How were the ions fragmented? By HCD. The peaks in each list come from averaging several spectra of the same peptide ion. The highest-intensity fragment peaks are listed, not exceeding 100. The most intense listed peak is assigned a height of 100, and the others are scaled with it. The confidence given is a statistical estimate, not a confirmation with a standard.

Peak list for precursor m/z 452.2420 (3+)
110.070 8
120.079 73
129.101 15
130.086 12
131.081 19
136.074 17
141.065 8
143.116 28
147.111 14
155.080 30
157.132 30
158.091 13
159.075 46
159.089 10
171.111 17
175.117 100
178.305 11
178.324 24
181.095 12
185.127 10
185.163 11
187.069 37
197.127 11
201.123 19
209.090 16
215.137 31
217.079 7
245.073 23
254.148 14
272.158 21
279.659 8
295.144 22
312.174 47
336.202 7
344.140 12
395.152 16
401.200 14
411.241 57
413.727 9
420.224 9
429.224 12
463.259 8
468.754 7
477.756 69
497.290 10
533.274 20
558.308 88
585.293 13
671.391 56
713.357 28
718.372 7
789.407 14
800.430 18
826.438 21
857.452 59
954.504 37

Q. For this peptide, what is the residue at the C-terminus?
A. That is arginine (R).

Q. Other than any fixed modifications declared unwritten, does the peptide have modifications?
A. No, nothing to report.

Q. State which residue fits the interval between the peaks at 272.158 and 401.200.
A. Measured gap 129.042 versus residue mass 129.043: a match to glutamate (E).

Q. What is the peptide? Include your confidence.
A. TGLEPGELFVHR (confident, 99%)

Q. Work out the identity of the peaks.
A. y1 = 175.117, y2 = 312.174, y3 = 411.241, y4 = 558.308, y4^2 = 279.659, y5 = 671.391, y5^2 = 336.202, y6 = 800.430, y7 = 857.452, y8 = 954.504, y8^2 = 477.756, b2 = 159.075, b3 = 272.158, b4 = 401.200, y1-NH3 = 158.091, y7-H2O^2 = 420.224, y8-H2O^2 = 468.754, y9-H2O^2 = 533.274, b2-H2O = 141.065, b3-H2O = 254.148, a2 = 131.081, internal GL-CO = 143.116, internal PG = 155.080, internal GL = 171.111, internal GE = 187.069, immonium H = 110.070, immonium F = 120.079

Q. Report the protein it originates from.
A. Carbonic anhydrase 2 (can, P61517), residues 53 to 64.

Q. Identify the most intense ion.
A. Ion y1 is the peak at m/z 175.117: the last residue (R), charge 1+.

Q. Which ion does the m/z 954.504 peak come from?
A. Ion y8 is the peak at m/z 954.504: the last 8 residues (PGELFVHR), charge 1+.

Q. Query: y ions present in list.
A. y1, y2, y3, y4, y5, y6, y7 and y8.